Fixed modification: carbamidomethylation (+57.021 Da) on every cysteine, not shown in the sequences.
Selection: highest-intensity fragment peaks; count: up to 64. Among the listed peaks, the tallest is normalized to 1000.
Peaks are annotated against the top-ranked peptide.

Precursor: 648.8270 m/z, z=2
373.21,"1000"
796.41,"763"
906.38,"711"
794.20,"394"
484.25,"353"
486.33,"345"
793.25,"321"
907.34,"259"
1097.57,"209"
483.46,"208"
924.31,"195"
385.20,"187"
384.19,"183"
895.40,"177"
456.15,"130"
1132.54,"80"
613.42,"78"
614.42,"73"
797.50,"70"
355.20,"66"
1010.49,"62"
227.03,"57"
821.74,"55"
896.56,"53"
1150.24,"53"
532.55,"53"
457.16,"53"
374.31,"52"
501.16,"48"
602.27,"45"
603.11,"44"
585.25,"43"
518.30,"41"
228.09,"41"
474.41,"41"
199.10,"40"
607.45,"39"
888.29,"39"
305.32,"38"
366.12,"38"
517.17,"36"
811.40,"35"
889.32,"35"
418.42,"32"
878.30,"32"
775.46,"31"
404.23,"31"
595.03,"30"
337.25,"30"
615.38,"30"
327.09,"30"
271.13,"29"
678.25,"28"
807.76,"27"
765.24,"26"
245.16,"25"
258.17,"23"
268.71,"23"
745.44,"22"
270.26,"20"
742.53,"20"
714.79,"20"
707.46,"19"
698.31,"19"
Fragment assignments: 373.21 = y3 +PEK | 486.33 = y4 +I | 796.41 = y6 +FY | 895.40 = y7 +V | 1010.49 = y8 +D | 1097.57 = y9 +S | 501.16 = b5 | 811.40 = b7 +FY | 924.31 = b8 +I | 258.17 = y2-H2O | 355.20 = y3-H2O | 270.26 = b3-NH3 | 384.19 = b4-H2O | 385.20 = b4-NH3 | 484.25 = b5-NH3 | 793.25 = b7-H2O | 906.38 = b8-H2O | 1132.54 = b10-H2O | 374.31 = y3 13C | 797.50 = y6 13C | 896.56 = y7 13C | 907.34 = b8-H2O 13C
Suggested sequence: QASDVFYIPEK
Confidence: near certain, 99%
PTMs: none | Calculated monoisotopic mass: 1295.6398 Da | Error: -0.2 ppm | Intensity explained: 71% | From protein: IrrE N-terminal-like domain-containing protein (Q84BM7) | Protein positions: 128-138 | Taxon: Bacillus subtilis

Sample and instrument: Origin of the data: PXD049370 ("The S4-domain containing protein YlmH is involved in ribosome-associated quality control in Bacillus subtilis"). Sample species: Bacillus subtilis subsp. subtilis str. 168. Recorded for this sample: strain: 168; material: cells; medium: LB; extract: anti-FLAG affinity pull-down, in-gel tryptic digest. Peptides were produced with trypsin as the protease. Instrument = Q Exactive Plus. Expect fragment mass errors of up to 0.5 m/z.